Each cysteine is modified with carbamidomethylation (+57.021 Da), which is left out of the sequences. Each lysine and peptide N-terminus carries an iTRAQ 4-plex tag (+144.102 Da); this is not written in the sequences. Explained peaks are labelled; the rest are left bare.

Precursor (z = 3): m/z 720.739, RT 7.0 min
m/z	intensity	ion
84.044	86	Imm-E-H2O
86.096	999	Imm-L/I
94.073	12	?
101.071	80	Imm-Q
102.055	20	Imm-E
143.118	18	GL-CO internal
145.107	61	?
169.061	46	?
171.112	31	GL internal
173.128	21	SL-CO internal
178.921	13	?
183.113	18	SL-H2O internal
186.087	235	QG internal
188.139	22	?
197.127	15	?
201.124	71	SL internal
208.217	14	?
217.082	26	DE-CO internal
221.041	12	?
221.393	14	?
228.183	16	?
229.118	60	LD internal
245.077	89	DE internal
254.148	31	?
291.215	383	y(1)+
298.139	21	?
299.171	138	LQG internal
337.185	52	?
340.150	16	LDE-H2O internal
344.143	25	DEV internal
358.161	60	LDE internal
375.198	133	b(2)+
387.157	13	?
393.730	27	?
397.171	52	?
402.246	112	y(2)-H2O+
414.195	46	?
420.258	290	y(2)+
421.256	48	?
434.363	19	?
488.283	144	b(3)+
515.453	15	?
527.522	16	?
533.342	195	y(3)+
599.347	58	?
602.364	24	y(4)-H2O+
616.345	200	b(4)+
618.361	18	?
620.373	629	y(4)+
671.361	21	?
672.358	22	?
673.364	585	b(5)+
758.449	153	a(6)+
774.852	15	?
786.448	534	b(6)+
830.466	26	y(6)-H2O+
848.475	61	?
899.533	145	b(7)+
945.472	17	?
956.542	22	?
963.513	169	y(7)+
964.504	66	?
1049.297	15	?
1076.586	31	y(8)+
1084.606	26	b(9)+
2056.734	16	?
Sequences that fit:
* TELQGLIGQLDEVSLEK - 0.99
Modified residues: only the fixed ones
Molecular formula: C89[13C]6H162N22[15N]2O32
Cleavages seen: 12 of 16
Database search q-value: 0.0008
Neutral mass: 2159.195 Da
Order taken from the database: T1-E2, G8-Q9, D11-V13

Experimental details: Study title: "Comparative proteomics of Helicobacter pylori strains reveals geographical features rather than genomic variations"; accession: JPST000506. The protease used was trypsin.